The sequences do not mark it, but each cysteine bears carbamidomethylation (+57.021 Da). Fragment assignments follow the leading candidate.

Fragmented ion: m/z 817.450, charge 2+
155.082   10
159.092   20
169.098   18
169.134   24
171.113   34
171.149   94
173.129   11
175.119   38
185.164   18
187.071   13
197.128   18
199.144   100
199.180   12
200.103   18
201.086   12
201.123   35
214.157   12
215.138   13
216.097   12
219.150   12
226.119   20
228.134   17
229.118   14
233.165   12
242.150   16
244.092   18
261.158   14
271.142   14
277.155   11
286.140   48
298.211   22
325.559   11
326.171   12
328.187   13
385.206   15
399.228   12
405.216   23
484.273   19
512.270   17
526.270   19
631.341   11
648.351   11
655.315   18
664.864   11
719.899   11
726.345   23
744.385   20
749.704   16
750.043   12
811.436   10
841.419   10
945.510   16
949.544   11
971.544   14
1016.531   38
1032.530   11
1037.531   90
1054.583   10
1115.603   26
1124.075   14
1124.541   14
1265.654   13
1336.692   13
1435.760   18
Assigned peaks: 526.270: y(4), 655.315: y(5) +E, 726.345: y(6) +A, 1037.531: y(9) +PTL, 1265.654: y(11) +DL, 1336.692: y(12) +A, 1435.760: y(13) +V, 199.144: b(2) +VV, 298.211: b(3) +V, 484.273: b(5) +AD, 171.149: a(2), 286.140: VAD internal, 326.171: DLP internal, 385.206: VVAD internal, 512.270: PTLAE internal
Candidates: {"VVVADLPTLAEFTMK": "99%"}
PTMs: none; Chemical formula: C75H124N16O22S; Monoisotopic mass: 1632.8797 Da; Explained intensity: 40%; Backbone bonds with an ion: 8 of 14; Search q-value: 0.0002; Protein match: Transcriptional regulator, AsnC/Lrp family (Rmet_3532, Q1LHH2); Taxon: Cupriavidus metallidurans; Precursor neutral mass: 1632.885 Da

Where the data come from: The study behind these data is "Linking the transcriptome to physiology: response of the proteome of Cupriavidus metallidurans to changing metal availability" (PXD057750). Species of origin: Cupriavidus metallidurans CH34. Recorded for this sample: medium: Tris-buffered mineral salt medium with sodium gluconate. Enzyme used for proteolysis: trypsin. The instrument was Orbitrap Exploris 480, and the fragmentation method was HCD.